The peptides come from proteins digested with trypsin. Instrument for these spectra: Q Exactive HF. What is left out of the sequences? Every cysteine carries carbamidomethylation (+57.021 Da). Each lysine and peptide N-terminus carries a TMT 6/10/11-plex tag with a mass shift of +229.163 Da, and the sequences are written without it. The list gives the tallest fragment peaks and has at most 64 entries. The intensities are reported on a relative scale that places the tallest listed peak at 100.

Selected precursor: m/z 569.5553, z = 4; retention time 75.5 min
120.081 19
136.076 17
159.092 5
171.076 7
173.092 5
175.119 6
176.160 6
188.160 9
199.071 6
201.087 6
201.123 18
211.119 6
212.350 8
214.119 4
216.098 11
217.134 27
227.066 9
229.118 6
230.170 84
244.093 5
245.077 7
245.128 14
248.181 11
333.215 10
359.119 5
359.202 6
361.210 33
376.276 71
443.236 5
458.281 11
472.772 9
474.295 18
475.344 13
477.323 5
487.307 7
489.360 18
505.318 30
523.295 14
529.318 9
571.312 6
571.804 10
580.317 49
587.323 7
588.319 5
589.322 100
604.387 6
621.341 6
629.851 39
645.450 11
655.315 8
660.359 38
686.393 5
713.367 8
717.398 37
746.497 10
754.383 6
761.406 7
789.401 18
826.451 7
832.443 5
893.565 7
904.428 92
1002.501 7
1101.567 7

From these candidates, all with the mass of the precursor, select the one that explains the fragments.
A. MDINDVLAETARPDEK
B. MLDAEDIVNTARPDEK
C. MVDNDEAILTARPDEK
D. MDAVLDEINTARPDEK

MLDAEDIVNTARPDEK, option B.

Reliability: high, 99%
Annotated peaks: {"int. TA": 173.09, "int. AE": 201.09, "int. LD-CO": 201.12, "int. VN": 214.12, "int. NT": 216.10, "int. ED-H2O": 227.07, "int. LD": 229.12, "cleaved tag": 230.17, "int. ED": 245.08, "a1": 333.22, "y4²⁺": 359.20, "b1": 361.21, "y1": 376.28, "int. NTAR": 443.24, "y6²⁺": 472.77, "b2": 474.30, "y2-H2O": 487.31, "y2": 505.32, "y7²⁺": 523.30, "b3-H2O": 571.31, "y8-NH3²⁺": 571.80, "y8²⁺": 580.32, "b3": 589.32, "y9-NH3²⁺": 621.34, "y9²⁺": 629.85, "b4": 660.36, "y10²⁺": 686.39, "y4": 717.40, "a5": 761.41, "b5": 789.40, "b6": 904.43}